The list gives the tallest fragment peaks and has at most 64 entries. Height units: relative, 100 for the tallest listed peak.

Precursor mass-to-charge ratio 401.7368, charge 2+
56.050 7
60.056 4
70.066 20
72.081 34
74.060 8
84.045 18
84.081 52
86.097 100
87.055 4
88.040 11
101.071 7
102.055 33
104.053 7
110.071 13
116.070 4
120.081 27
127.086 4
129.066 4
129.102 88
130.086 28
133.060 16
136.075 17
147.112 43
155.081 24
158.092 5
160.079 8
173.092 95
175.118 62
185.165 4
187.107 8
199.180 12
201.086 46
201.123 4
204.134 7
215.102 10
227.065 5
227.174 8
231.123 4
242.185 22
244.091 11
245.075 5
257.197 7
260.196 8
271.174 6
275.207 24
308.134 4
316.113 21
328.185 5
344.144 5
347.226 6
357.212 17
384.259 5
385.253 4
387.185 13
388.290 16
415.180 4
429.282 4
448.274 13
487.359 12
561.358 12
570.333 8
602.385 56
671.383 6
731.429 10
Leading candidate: AEDVLKK
Probability: 99%
Theoretical neutral mass: 801.4596 Da; Bonds covered: 6 of 6; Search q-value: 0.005; Species: Saccharomyces cerevisiae; Observed mass: 801.459 Da; Specificity: one end was not made by the enzyme
Matched peaks: 86.10 immonium L/I, 173.09 a2, 129.10 y1-H2O, 602.39 y5, 84.08 immonium K-NH3, 201.09 b2, 147.11 y1, 72.08 immonium V, 102.06 immonium E, 130.09 y1-NH3, 275.21 y2, 242.19 internal LK, 316.11 b3, 84.05 immonium E-H2O, 357.21 y6-H2O^2+, 388.29 y3, 387.19 a4, 487.36 y4, 88.04 immonium D, 731.43 y6, 215.10 internal DV, 187.11 internal DV-CO, 257.20 y2-H2O, 344.14 internal EDV, 227.07 internal ED-H2O, 245.08 internal ED, 328.19 internal DVL, 415.18 b4

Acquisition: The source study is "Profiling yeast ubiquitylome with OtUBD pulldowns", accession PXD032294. The sample under study is from Saccharomyces cerevisiae. Conditions of this sample: material: whole cell lysate, affinity pulldown eluate; medium: YPD; time: mid-exponential phase. For digestion, trypsin was used. Spectrometer: Q Exactive.